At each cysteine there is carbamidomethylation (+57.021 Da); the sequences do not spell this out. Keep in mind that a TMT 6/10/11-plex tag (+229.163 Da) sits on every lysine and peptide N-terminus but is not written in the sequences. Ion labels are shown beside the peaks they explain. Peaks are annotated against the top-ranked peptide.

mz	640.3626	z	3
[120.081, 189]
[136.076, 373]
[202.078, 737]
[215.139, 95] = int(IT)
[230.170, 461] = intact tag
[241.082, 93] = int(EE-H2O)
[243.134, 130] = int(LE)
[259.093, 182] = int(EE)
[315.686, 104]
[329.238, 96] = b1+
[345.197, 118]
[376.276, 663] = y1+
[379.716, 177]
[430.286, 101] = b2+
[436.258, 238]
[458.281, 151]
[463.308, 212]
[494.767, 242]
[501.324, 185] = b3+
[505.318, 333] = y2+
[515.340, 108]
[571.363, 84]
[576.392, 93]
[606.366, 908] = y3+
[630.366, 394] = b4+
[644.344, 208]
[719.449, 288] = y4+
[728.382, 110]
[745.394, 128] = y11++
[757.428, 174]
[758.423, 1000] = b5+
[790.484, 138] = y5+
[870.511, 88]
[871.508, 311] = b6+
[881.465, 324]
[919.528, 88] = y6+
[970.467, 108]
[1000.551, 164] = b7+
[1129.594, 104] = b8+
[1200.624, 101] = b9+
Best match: VTAEQLEEAITEK
Estimated probability: 0.99
Calculated mass: 1918.0665 Da
Intensity explained: 61%
Backbone bonds with an ion: 12 of 12
Protein: Aminotransferase (EU348_21320, A0A411DT94)
Position in protein: 152-164
Precursor neutral mass: 1918.066 Da
Order taken from the database: none

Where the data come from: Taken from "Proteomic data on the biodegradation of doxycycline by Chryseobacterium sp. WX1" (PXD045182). Taxonomy: Chryseobacterium sp. P567. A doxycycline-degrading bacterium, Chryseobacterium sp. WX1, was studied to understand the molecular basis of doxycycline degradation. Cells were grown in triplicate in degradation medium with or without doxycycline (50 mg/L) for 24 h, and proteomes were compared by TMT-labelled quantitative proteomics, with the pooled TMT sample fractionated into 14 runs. The sample: strain: WX1; material: cells; time: 24 h; medium: doxycycline degradation medium. Digestion: trypsin. Note that the data were acquired on Orbitrap Exploris 480 with HCD fragmentation.